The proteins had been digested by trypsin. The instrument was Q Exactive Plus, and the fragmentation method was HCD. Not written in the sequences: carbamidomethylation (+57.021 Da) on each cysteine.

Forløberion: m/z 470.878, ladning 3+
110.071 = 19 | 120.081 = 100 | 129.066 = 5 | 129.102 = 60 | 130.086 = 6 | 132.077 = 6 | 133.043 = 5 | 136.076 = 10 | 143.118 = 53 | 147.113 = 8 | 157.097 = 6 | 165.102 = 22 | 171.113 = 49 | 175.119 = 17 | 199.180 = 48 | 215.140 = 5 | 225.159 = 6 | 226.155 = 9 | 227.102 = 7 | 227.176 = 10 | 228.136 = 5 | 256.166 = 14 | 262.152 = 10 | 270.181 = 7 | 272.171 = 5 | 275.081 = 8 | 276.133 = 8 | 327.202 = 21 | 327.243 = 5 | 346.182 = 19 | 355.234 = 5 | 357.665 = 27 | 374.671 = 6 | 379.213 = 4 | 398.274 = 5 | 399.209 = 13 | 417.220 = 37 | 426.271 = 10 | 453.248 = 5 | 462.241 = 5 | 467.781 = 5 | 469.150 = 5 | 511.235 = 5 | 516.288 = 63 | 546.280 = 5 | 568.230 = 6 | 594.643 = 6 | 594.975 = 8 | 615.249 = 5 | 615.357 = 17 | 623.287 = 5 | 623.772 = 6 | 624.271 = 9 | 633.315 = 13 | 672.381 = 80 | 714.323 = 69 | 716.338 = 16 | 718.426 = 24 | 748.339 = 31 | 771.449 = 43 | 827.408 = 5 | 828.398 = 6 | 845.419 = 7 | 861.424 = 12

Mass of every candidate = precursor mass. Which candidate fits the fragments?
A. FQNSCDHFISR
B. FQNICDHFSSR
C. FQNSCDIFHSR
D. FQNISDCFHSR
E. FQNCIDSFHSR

(E)
Compare the matched b and y ions: 4 for A, 7 for B, 6 for C, 6 for D and 10 for E.

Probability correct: 0.99
Peak identities:
* 110.071 = immonium H
* 120.081 = immonium F
* 133.043 = immonium C(cam)
* 175.119 = y1
* 262.152 = y2
* 276.133 = b2
* 374.671 = y6++
* 399.209 = y3
* 511.235 = y8++
* 546.280 = y4
* 623.287 = y10-H2O++
* 623.772 = y10-NH3++
* 624.271 = y10-NH3++ iso1
* 633.315 = y5
* 748.339 = y6
* 861.424 = y7